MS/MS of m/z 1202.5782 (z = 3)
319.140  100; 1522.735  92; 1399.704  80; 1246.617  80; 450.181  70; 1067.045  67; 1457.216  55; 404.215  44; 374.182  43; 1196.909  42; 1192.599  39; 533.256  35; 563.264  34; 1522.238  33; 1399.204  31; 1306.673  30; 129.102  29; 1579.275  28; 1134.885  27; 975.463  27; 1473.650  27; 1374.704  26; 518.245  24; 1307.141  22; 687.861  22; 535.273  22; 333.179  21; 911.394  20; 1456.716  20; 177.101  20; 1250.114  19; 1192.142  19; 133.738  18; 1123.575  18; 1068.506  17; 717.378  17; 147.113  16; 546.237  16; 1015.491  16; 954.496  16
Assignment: GFNMIMDGELDHLPESAFNLKGTIEEAIEAGEK [strong]
Mods: none; Elemental formula: C157H245N39O54S2; Calculated monoisotopic mass: 3604.7066 Da; Error: +1.7 ppm; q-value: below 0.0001; Source protein: ATP synthase subunit beta (atpD, F0RER9); Residues whose order the peaks leave open: G1-N3, G8-H12, P14-L20, G22-I24, A27-I28, G31-E32
Explained peaks: 129.102 = y1-H2O | 147.113 = y1 | 177.101 = a2 | 319.140 = b3 | 333.179 = y3 | 404.215 = y4 | 450.181 = b4 | 533.256 = y5 | 535.273 = a5 | 546.237 = b5-NH3 | 563.264 = b5 | 687.861 = y13++ | 717.378 = y7 | 975.463 = y9 | 1067.045 = y20++ | 1123.575 = y21++ | 1196.909 = parent-NH3+++ | 1246.617 = y12 | 1307.141 = b24-H2O++ | 1374.704 = y13 | 1399.204 = y26++ | 1399.704 = y26++ isotope | 1456.716 = y27++ | 1457.216 = y27++ isotope | 1473.650 = b13 | 1522.238 = y28++ | 1522.735 = y28++ isotope

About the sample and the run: Organisms in this study: Cellulophaga lytica and Pseudosulfitobacter pseudonitzschiae. Conditions of this sample: material: cells from agar colonies; medium: RMAR agar (1.2% agar). Digestion of the proteins employed trypsin. Spectra were acquired by HCD fragmentation; the instrument was Orbitrap Exploris 480.